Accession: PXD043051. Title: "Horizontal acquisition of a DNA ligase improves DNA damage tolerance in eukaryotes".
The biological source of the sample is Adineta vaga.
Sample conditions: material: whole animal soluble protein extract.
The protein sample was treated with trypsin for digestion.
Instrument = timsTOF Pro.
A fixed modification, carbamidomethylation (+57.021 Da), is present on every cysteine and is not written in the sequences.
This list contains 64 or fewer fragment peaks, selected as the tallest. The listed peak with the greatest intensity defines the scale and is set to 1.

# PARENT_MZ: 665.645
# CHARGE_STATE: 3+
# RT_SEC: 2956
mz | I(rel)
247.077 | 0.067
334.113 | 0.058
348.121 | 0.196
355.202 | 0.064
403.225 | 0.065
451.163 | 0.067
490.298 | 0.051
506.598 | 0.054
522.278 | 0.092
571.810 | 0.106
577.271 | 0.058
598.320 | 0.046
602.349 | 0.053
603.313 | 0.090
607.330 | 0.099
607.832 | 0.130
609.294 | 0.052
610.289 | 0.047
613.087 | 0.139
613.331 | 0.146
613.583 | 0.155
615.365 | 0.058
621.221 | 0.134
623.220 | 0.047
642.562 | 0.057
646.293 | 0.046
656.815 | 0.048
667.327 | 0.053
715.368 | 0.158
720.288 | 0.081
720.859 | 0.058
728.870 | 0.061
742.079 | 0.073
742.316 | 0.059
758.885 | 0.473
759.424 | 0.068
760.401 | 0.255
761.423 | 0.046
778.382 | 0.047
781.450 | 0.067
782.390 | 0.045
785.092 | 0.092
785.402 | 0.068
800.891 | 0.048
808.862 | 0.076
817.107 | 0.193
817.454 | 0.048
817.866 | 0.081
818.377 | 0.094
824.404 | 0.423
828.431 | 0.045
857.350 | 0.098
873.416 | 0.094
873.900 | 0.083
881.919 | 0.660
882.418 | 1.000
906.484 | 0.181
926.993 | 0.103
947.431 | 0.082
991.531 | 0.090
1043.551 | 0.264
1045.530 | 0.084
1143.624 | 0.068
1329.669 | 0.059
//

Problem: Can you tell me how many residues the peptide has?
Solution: 17 residues.

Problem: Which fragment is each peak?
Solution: 603.31 (y5), 759.42 (y6 +R), 906.48 (y7 +F), 1043.55 (y8 +H), 522.28 (y8++), 571.81 (y9++ +V), 607.33 (y10++ +A), 715.37 (y12++ +TD), 758.89 (y13++ +S), 824.40 (y14++ +M), 881.92 (y15++ +D), 947.43 (y16++ +M), 348.12 (b3 +TMD), 598.32 (y10-H2O++), 873.42 (y15-NH3++), 607.83 (y10++ isotope), 882.42 (y15++ isotope)

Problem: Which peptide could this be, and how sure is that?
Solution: TMDMSTDAVHFRPVEMK (very high)

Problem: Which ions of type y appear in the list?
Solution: y5, y6, y7, y8, y9, y10, y12, y13, y14, y15 and y16.